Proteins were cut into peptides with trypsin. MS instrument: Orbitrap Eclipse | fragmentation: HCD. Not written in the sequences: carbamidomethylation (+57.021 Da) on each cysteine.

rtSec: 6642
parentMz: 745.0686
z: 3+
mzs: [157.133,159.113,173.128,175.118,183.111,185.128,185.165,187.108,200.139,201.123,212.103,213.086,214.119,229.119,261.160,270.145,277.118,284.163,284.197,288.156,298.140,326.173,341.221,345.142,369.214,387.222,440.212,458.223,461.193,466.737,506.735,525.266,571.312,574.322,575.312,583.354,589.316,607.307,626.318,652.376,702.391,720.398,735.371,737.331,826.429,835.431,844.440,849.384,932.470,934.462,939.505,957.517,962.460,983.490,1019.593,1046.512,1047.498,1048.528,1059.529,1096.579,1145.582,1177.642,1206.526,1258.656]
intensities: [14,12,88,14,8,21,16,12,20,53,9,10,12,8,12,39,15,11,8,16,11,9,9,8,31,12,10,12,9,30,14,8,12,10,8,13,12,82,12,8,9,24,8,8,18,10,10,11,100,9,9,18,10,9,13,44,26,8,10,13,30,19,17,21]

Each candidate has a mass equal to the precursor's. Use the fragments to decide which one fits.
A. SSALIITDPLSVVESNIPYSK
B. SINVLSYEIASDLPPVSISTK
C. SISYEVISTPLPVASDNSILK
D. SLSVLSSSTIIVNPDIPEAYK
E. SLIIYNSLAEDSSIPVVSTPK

Selected: D, SLSVLSSSTIIVNPDIPEAYK. b and y ions with a match: 0 for A, 1 for B, 2 for C, 11 for D and 2 for E.

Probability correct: 0.99
Annotated peaks:
* 159.113 = internal-SV-CO
* 173.128 = a2
* 183.111 = b2-H2O
* 187.108 = internal-SV
* 201.123 = b2
* 212.103 = internal-NP
* 213.086 = internal-PD
* 214.119 = internal-VN
* 229.119 = internal-DI
* 270.145 = b3-H2O
* 288.156 = b3
* 298.140 = internal-PEA
* 326.173 = internal-PDI
* 369.214 = b4-H2O
* 387.222 = b4
* 440.212 = internal-NPDI
* 458.223 = y8-NH3²⁺
* 466.737 = y8²⁺
* 607.307 = y5
* 702.391 = y6-H2O
* 720.398 = y6
* 835.431 = y7
* 844.440 = b9-H2O
* 932.470 = y8
* 957.517 = b10-H2O
* 1046.512 = y9
* 1145.582 = y10
* 1258.656 = y11